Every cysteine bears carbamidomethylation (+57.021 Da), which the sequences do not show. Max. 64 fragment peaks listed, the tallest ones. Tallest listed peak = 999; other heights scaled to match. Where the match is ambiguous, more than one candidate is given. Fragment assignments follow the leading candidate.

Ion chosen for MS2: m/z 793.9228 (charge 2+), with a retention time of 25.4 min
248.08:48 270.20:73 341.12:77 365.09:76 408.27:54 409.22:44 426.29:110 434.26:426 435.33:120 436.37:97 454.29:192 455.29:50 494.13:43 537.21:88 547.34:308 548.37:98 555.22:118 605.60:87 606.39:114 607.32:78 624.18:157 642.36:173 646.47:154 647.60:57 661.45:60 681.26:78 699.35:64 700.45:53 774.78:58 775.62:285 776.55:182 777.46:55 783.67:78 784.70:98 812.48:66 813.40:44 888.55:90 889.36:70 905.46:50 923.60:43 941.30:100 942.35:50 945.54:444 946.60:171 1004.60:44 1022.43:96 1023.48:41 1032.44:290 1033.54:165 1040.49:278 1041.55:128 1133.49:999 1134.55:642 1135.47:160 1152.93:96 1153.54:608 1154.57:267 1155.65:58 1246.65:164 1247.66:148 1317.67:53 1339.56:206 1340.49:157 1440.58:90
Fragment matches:
| m/z | ion |
|---|---|
| 248.08 | y2+ +TK |
| 434.26 | y3+ +W |
| 547.34 | y4+ +I |
| 646.47 | y5+ +V |
| 775.62 | y6+ +E |
| 888.55 | y7+ +L |
| 945.54 | y8+ +G |
| 1032.44 | y9+ +S |
| 1133.49 | y10+ +T |
| 1246.65 | y11+ +I |
| 1317.67 | y12+ +A |
| 270.20 | b3+ +GPD |
| 341.12 | b4+ +A |
| 454.29 | b5+ +I |
| 555.22 | b6+ +T |
| 642.36 | b7+ +S |
| 699.35 | b8+ +G |
| 812.48 | b9+ +L |
| 941.30 | b10+ +E |
| 1040.49 | b11+ +V |
| 1153.54 | b12+ +I |
| 1339.56 | b13+ +W |
| 1440.58 | b14+ +T |
| 537.21 | b6-H2O+ |
| 681.26 | b8-H2O+ |
| 923.60 | b10-H2O+ |
| 1022.43 | b11-H2O+ |
| 426.29 | a5+ |
| 624.18 | b7-H2O+ or y11++ |
| 435.33 | y3+ isotope |
| 455.29 | b5+ isotope |
| 548.37 | y4+ isotope |
| 647.60 | y5+ isotope |
| 776.55 | y6+ isotope |
| 813.40 | b9+ isotope |
| 942.35 | b10+ isotope |
| 946.60 | y8+ isotope |
| 1023.48 | b11-H2O+ isotope |
| 1033.54 | y9+ isotope |
| 1041.55 | b11+ isotope |
| 1134.55 | y10+ isotope |
| 1154.57 | b12+ isotope |
| 1247.66 | y11+ isotope |
| 1340.49 | b13+ isotope |
Best candidate: GPDAITSGLEVIWTK - near certain
Monoisotopic mass: 1585.8352 Da
Error: -2.6 ppm
Bond coverage: 12 of 14
Stretches of unproven order: G1-D3

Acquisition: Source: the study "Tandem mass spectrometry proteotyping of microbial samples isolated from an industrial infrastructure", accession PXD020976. The protein sample was treated with trypsin for digestion. Note that the instrument was LTQ Orbitrap. Fragment masses are of low resolution, good to about 0.5 m/z.